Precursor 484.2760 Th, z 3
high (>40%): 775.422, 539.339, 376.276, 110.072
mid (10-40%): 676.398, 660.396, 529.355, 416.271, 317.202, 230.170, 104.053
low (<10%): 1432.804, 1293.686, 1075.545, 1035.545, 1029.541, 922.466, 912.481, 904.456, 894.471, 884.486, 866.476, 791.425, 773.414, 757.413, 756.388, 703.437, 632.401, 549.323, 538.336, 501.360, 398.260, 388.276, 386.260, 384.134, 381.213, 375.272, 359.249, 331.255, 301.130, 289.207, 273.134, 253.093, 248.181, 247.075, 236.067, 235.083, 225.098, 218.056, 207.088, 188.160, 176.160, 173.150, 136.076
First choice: (+229.16)-SVIMDHYK(+229.16)
Match probability: 0.99
Could also be: nothing close
Theoretical neutral mass: 1449.8056 Da
Intensity explained: 93%
Cleavages seen: 7 of 7
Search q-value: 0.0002
Measured neutral mass: 1449.806 Da
Identified fragments:
104.053	M immonium
110.072	H immonium
136.076	Y immonium
225.098	int DH-CO
230.170	intact tag
247.075	int MD
253.093	int DH
273.134	int HY-CO
289.207	a1
301.130	int HY
317.202	b1
359.249	y1-NH3
376.276	y1
384.134	int MDH
388.276	a2
398.260	b2-H2O
416.271	b2
501.360	a3
529.355	b3
539.339	y2
632.401	a4
660.396	b4
676.398	y3
757.413	b5-H2O
773.414	y4-H2O
775.422	b5
791.425	y4
884.486	a6
894.471	b6-H2O
904.456	y5-H2O
912.481	b6
922.466	y5
1035.545	y6
1075.545	b7

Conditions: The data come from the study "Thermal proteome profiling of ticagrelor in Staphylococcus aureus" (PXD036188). The sample originates from Staphylococcus aureus. Proteolytic enzyme: trypsin. Spectra were acquired on Q Exactive.